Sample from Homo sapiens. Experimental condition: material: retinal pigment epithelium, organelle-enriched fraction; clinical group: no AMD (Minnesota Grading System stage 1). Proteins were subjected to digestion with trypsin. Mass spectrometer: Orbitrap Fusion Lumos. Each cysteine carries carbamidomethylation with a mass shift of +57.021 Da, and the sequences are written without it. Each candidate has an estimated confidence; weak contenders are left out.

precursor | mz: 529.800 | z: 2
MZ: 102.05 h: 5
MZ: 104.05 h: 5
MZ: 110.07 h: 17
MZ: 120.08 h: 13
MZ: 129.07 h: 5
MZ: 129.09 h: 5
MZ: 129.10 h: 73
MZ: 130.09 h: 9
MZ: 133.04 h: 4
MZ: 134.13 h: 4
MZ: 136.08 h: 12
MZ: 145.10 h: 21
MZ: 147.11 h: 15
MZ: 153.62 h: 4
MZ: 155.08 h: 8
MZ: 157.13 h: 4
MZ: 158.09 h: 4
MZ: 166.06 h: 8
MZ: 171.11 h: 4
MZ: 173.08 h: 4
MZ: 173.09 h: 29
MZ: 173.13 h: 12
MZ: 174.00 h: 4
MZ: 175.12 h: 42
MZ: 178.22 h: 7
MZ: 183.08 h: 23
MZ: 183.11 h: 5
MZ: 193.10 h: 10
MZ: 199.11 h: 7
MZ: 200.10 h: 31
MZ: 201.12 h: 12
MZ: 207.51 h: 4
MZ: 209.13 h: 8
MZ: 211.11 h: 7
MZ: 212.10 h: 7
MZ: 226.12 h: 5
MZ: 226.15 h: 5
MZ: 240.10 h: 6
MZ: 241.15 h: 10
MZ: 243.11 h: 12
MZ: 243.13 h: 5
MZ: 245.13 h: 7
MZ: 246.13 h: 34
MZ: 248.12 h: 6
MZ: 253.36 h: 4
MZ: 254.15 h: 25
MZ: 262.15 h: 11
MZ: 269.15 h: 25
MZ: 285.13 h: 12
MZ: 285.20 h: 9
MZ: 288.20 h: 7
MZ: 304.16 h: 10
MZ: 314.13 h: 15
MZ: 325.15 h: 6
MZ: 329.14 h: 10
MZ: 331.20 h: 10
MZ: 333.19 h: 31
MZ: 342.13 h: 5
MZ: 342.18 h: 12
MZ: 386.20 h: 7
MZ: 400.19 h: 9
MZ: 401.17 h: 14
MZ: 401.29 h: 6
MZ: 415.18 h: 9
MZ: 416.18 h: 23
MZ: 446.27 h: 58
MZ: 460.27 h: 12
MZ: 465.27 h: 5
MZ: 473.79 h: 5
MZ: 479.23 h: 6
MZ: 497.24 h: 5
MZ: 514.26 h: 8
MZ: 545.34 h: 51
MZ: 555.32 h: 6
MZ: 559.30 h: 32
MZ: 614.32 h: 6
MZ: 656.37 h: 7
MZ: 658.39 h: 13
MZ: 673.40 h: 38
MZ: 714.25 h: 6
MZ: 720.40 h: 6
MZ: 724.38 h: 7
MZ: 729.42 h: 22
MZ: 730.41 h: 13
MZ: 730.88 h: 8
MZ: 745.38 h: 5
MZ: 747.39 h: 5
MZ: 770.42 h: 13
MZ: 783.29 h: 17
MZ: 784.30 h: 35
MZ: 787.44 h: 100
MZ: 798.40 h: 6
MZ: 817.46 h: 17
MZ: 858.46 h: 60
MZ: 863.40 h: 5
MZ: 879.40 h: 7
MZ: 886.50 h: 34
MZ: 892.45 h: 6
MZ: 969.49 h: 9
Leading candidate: ATVNQVLASR
Estimated confidence: near certain, 99%
Modifications: none | Chemical formula: C44H79N15O15 | Calculated monoisotopic mass: 1057.5880 Da | Backbone bonds with an ion: 8 of 9 | Species: Homo sapiens | Termini: one end was not made by the enzyme
Identified fragments: 145.10 a2+, 155.08 b2-H2O+, 158.09 y1-NH3+, 173.09 b2+, 175.12 y1+, 254.15 b3-H2O+, 262.15 y2+, 333.19 y3+, 342.18 VNQ internal, 386.20 b4+, 446.27 y4+, 497.24 b5-NH3+, 514.26 b5+, 545.34 y5+, 656.37 y6-NH3+, 673.40 y6+, 770.42 y7-NH3+, 787.44 y7+, 886.50 y8+